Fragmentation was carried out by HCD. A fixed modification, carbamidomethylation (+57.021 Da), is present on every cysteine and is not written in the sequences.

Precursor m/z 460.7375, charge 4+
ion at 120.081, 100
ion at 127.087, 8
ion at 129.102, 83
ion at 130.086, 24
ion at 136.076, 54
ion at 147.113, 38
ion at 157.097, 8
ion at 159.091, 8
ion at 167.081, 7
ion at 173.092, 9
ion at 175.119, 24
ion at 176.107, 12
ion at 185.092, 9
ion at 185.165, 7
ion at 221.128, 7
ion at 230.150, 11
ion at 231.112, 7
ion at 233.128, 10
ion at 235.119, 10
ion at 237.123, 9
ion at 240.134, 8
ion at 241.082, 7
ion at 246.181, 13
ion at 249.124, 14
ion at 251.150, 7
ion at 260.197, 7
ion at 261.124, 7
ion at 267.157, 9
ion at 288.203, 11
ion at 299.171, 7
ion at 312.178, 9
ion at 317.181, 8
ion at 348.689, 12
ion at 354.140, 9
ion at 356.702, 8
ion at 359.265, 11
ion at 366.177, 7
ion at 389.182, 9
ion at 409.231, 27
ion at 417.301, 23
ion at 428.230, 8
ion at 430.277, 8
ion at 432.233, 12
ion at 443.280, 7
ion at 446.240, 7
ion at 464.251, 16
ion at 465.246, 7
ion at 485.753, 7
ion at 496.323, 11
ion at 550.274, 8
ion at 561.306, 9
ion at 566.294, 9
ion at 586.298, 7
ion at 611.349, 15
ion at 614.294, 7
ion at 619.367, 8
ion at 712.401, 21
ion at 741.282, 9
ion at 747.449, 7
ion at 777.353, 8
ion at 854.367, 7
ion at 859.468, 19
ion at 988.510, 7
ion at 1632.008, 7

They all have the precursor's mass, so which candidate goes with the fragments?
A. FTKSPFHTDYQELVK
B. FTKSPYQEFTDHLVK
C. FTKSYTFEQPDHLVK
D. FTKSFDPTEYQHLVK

B

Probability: 0.99
Annotation: 120.081 (immonium F); 129.102 (y1-H2O); 130.086 (y1-NH3); 136.076 (immonium Y); 147.113 (y1); 157.097 (int(SP-CO)); 167.081 (int(SP-H2O)); 185.092 (int(SP)); 221.128 (a2); 230.150 (int(TK)); 231.112 (b2-H2O); 233.128 (int(PY-CO)); 246.181 (y2); 249.124 (b2); 251.150 (int(HL)); 261.124 (int(PY)); 299.171 (int(TKS-H2O)); 317.181 (int(TKS)); 354.140 (int(TDH)); 356.702 (y6 2+); 359.265 (y3); 366.177 (int(DHL)); 389.182 (int(PYQ)); 446.240 (b4-H2O); 464.251 (b4); 465.246 (int(DHLV)); 485.753 (y8-H2O 2+); 496.323 (y4); 550.274 (y9-NH3 2+); 561.306 (b5); 611.349 (y5); 712.401 (y6); 859.468 (y7); 988.510 (y8)